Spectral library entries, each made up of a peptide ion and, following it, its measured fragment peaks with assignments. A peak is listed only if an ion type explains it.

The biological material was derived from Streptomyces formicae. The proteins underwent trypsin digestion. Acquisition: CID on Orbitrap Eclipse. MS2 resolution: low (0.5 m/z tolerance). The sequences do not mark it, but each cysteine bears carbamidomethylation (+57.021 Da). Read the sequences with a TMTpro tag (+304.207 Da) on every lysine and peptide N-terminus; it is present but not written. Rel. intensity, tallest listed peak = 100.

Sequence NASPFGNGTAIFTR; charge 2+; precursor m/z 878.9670
1582.84 | 11 (b13)
1339.70 | 6 (y13 isotope)
1338.68 | 30 (y13)
1334.68 | 19 (b11)
1268.59 | 7 (y12 isotope)
1267.66 | 45 (y12)
1221.56 | 10 (b10)
1181.65 | 13 (y11 isotope)
1180.67 | 100 (y11)
1150.64 | 5 (b9)
992.55 | 10 (b7)
936.46 | 15 (y9)
869.94 | 19 (precursor-H2O 2+)
861.48 | 12 (b6-NH3 or y8-H2O)
821.47 | 13 (b5)
765.42 | 9 (y7)
577.40 | 43 (b3)
549.29 | 7 (a3)
490.32 | 22 (b2)
462.23 | 8 (a2)
423.28 | 8 (y3)
419.28 | 20 (b1)
Reliability: 99%

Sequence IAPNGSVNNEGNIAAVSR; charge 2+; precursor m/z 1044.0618
1913.06 | 5 (b17)
1669.87 | 71 (y17)
1655.83 | 6 (b14)
1652.82 | 9 (y17-NH3)
1599.90 | 19 (y16 isotope)
1598.78 | 100 (y16)
1584.84 | 9 (b13)
1581.75 | 9 (y16-NH3)
1501.70 | 5 (y15)
1471.73 | 5 (b12)
1387.68 | 10 (y14)
1300.73 | 13 (b10)
1243.65 | 6 (y12)
1144.61 | 17 (y11)
1030.55 | 7 (y10)
943.62 | 8 (b7)
916.44 | 5 (y9)
835.37 | 6 (y17 2+)
799.98 | 4 (y16 2+)
787.50 | 20 (y8)
700.50 | 5 (b4)
489.30 | 34 (b2)
418.35 | 35 (b1)
390.35 | 10 (a1)
Reliability: 99%

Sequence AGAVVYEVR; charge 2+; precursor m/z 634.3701
1093.68 | 20 (b8)
994.55 | 100 (b7)
892.37 | 14 (y8)
702.44 | 34 (b5)
625.38 | 78 (precursor-H2O 2+)
603.44 | 40 (b4)
585.38 | 12 (b4-H2O)
549.31 | 15 (y4-NH3)
376.19 | 13 (b1)
274.17 | 61 (y2)
Reliability: 98%